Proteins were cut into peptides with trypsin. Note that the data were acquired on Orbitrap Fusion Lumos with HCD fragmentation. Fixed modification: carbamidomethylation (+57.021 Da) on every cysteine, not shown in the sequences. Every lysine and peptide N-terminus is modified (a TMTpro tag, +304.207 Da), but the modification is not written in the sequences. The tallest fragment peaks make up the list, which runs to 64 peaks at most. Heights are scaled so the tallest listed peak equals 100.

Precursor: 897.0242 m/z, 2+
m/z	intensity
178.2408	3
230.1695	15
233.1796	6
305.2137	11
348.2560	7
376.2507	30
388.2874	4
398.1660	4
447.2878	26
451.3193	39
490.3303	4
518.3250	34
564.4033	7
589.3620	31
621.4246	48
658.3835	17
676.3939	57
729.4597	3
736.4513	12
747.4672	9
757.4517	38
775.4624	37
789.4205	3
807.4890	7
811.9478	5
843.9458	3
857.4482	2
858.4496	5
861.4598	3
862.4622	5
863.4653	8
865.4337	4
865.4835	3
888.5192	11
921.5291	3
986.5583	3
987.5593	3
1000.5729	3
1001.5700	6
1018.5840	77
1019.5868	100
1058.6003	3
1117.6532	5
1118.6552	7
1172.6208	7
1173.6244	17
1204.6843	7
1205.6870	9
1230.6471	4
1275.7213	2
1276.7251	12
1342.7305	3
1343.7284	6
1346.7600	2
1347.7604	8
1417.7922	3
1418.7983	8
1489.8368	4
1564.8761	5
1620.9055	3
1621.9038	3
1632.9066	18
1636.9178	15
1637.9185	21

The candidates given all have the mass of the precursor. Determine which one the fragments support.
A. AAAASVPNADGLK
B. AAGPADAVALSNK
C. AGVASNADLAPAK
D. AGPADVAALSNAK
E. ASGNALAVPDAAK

The answer is AAAASVPNADGLK, option A.

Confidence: 99%
Fragment annotation:
* 1018.5840 = y7
* 676.3939 = b5
* 621.4246 = y3
* 451.3193 = y1
* 757.4517 = b6-H2O
* 775.4624 = b6
* 518.3250 = b3
* 589.3620 = b4
* 376.2507 = b1
* 447.2878 = b2
* 658.3835 = b5-H2O
* 736.4513 = y4
* 305.2137 = whole tag
* 1205.6870 = y9 13C
* 747.4672 = a6
* 807.4890 = y5
* 1204.6843 = y9
* 348.2560 = a1
* 564.4033 = y2
* 1172.6208 = b10
* 1117.6532 = y8
* 398.1660 = int(PNAD)
* 490.3303 = a3
* 921.5291 = y6
* 1000.5729 = y7-H2O
* 987.5593 = b8 13C
* 1342.7305 = b12
* 1417.7922 = y12
* 986.5583 = b8
* 1346.7600 = y11
* 1275.7213 = y10